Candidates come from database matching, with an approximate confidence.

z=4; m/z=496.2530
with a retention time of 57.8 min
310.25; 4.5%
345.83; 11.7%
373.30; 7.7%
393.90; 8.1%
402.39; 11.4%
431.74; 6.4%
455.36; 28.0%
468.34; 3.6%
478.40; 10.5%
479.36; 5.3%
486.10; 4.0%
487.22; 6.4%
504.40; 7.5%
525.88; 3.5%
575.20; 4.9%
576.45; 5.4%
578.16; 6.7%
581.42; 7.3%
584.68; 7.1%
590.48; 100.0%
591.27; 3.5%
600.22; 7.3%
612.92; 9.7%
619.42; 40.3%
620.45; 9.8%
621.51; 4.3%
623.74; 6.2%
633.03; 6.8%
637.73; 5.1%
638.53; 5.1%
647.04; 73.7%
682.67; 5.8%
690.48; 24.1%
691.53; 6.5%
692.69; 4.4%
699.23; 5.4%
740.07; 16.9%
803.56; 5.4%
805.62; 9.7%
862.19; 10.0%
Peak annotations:
373.30	y3 +IIK
504.40	y4 +M
619.42	y5 +D
690.48	y6 +A
345.83	y6++
803.56	y7 +L
402.39	y7++
525.88	b10++
590.48	b11++ +E
647.04	b12++ +L
805.62	b15++ +ADM
468.34	b5-H2O
740.07	b14++ or y13-H2O++
862.19	b16++ or y15-H2O++
620.45	y5 13C
691.53	y6 13C
Candidate peptides:
1. IAGDELEHQGELADMIIK | near certain, 99%
Calculated mass: 1980.9826 Da
Mass error: +0.1 ppm
Backbone bonds with an ion: 6 of 17
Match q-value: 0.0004
Precursor neutral mass: 1980.983 Da
Order not fixed by the main ion series: I1-G10, I16-K18

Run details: Conditions of this sample: run type: fraction series; organism: Methanosaeta and Candidatus Velamenicoccus archaeovorus (enrichment culture); material: cells; medium: methanogenic medium with limonene as carbon source; fraction: gel slice 10. Protein cleavage by trypsin. Instrument used: LTQ Orbitrap Velos. Fragmentation used: CID. Low-resolution MS/MS; allow 0.5 m/z on fragment masses.